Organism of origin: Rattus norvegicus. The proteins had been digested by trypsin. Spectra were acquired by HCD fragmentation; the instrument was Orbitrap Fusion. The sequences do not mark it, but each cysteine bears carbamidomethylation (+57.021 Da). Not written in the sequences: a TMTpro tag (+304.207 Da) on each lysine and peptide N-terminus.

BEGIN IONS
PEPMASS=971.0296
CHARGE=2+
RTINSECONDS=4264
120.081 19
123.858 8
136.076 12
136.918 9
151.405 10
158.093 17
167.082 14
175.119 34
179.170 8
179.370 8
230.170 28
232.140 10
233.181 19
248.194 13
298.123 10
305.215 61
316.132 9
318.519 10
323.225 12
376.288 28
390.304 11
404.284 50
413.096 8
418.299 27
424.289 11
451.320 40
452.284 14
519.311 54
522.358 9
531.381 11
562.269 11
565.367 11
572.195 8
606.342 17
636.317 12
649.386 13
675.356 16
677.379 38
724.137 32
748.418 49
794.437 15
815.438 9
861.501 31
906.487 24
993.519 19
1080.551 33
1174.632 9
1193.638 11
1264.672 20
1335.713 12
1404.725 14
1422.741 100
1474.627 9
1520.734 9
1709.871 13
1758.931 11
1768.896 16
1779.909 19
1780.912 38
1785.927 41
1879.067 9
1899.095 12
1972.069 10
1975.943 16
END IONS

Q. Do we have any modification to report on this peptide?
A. No modifications to list.

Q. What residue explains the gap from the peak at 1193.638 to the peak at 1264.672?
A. The residue mass of alanine (A) is 71.037, which matches the gap of 71.034.

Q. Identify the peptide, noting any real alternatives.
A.
1) VDSAALSSPSMFVLGR: secure

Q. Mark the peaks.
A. imm. F (120.081); y1-17 (158.093); y1 (175.119); y2 (232.140); internal PSM-18 (298.123); whole tag (305.215); internal PSM (316.132); a1 (376.288); b1 (404.284); b2 (519.311); internal PSMFV (562.269); b3 (606.342); a4 (649.386); internal PSMFVL (675.356); b4 (677.379); b5 (748.418); b6 (861.501); y8 (906.487); y9 (993.519); y10 (1080.551); y11 (1193.638); y12 (1264.672); y13 (1335.713); y14-18 (1404.725); y14 (1422.741); y15-17 (1520.734)

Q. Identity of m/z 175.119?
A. Ion y1 is the peak at m/z 175.119: the last residue (R), charge 1+.

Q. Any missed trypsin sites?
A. No missed sites.

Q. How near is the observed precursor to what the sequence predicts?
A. Since the calculated m/z is 971.0254, the error works out to +4.4 ppm.

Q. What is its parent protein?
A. Nuclear pore complex protein Nup153 (Nup153, P49791), residues 1080 to 1095.